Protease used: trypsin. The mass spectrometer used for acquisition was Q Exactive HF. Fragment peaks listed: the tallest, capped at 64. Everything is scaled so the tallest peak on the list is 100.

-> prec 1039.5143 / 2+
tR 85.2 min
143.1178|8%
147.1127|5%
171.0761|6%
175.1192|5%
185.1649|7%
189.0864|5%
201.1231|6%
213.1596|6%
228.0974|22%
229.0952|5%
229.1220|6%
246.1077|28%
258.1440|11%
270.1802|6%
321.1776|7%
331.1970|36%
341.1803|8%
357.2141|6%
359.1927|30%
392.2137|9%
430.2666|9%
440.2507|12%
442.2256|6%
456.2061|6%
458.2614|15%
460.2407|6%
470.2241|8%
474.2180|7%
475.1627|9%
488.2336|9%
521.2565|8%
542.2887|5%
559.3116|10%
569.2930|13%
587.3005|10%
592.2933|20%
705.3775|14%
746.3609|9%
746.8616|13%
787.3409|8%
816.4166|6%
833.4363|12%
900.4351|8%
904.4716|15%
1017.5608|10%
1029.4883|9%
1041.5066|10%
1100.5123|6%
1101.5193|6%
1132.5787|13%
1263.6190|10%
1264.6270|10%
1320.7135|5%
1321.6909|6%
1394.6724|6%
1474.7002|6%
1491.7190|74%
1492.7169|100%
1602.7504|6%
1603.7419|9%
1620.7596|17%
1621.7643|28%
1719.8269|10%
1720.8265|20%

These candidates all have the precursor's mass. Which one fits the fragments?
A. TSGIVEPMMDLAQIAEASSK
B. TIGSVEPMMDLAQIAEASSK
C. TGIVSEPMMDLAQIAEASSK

A; TSGIVEPMMDLAQIAEASSK.

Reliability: 0.99
Assigned peaks:
147.1127	y1
171.0761	b2-H2O
185.1649	int. IV-CO
189.0864	b2
213.1596	int. IV
228.0974	b3-H2O
246.1077	b3
258.1440	int. SGI
270.1802	int. GIV
321.1776	y3
331.1970	a4
341.1803	b4-H2O
357.2141	int. SGIV
359.1927	b4
392.2137	y4
430.2666	a5
440.2507	b5-H2O
458.2614	b5
521.2565	y5
559.3116	a6
569.2930	b6-H2O
587.3005	b6
592.2933	y6
705.3775	y7
746.3609	y14^2+
746.8616	y14^2+ iso1
816.4166	y8-NH3
833.4363	y8
904.4716	y9
1017.5608	y10
1132.5787	y11
1263.6190	y12
1264.6270	y12 iso1
1394.6724	y13
1474.7002	y14-NH3
1491.7190	y14
1492.7169	y14 iso1
1602.7504	y15-H2O
1603.7419	y15-NH3
1620.7596	y15
1621.7643	y15 iso1
1719.8269	y16
1720.8265	y16 iso1